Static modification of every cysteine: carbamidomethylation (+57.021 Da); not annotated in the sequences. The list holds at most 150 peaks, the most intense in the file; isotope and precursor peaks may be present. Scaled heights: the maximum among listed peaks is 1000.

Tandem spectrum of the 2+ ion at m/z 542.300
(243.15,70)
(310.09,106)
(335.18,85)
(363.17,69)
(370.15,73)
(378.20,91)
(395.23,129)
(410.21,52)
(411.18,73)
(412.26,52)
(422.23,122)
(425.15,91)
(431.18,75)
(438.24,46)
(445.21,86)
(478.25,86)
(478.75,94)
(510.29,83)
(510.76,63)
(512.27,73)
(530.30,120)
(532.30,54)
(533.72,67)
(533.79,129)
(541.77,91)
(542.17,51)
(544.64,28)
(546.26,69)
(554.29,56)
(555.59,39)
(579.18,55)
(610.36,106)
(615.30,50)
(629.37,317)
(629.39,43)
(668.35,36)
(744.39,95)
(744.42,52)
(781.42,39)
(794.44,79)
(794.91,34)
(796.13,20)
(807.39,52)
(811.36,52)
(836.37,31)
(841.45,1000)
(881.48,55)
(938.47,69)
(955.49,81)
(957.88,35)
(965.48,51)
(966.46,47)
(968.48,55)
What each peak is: 243.15 (b2) | 478.25 (y9^2+) | 530.30 (y5) | 533.79 (p-17^2+) | 554.29 (b5) | 629.37 (y6) | 668.35 (b6) | 744.39 (y7) | 781.42 (b7) | 841.45 (y8) | 938.47 (y9-17) | 955.49 (y9)
Peptide call: KNPDVNLGAR
Posterior probability: 0.99
Bonds covered: 7 of 9
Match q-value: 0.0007
Source protein: RagB/SusD family nutrient uptake outer membrane protein (BKM63_00025, A0A1J7BYA9)
Protein positions: 511-520
Species: Flavobacterium johnsoniae

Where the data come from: The sample derives from Flavobacterium johnsoniae. Sample details: medium: CYE medium. Digestion enzyme: trypsin. Note that the instrument was timsTOF Pro.